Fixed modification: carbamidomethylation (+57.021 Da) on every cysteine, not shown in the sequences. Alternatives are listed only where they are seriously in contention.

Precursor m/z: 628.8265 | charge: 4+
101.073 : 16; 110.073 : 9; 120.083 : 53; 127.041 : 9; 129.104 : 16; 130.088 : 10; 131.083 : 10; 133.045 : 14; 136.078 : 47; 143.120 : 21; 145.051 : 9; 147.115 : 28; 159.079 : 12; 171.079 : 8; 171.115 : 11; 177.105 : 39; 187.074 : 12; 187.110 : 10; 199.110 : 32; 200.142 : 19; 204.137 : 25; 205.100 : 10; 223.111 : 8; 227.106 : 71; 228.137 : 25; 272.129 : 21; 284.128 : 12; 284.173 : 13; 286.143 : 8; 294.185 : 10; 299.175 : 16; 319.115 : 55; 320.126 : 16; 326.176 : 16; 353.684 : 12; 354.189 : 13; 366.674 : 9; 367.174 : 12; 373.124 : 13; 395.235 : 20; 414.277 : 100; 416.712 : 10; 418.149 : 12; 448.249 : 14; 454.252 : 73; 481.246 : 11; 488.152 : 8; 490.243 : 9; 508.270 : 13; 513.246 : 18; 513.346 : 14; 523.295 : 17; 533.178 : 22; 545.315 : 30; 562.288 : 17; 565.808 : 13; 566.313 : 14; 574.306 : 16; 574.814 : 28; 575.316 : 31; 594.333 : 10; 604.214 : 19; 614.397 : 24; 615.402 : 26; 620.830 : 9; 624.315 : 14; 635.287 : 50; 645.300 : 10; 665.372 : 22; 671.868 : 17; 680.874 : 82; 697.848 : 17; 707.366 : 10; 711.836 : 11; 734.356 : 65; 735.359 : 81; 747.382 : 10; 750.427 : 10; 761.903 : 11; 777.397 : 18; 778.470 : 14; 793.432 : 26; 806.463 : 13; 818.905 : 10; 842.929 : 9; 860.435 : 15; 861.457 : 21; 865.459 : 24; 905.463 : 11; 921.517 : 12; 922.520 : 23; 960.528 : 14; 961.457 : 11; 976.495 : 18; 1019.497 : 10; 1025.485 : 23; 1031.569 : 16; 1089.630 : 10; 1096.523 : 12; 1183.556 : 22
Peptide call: LEHTLAQPEVFGDVAQTQTYHK
Reliability: 99%
Chemical formula: C112H170N30O36
Calculated mass: 2511.2394 Da
Precursor error: +14.9 ppm
Bonds covered: 12 of 21
From protein: ABC transporter ATP-binding protein (CNY62_02695, A0A1D2L7Y9)
Precursor neutral mass: 2511.277 Da
Assignments: 147.115 [y1 +K], 284.173 [y2 +H], 777.397 [y6], 905.463 [y7 +Q], 976.495 [y8 +A], 326.176 [y8 3+], 624.315 [y11 2+ +GDV], 697.848 [y12 2+ +F], 747.382 [y13 2+ +V], 860.435 [y15 2+ +PE], 481.246 [b4], 594.333 [b5 +L], 665.372 [b6 +A], 793.432 [b7 +Q], 129.104 [y1-H2O], 130.088 [y1-NH3], 101.073 [immonium Q], 110.073 [immonium H], 120.083 [immonium F], 136.078 [immonium Y]

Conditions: The sample: material: bacterial cells; medium: meat simulation medium; time: exponential growth phase. The protease here was trypsin. Note that the data were acquired on Q Exactive HF-X with HCD fragmentation.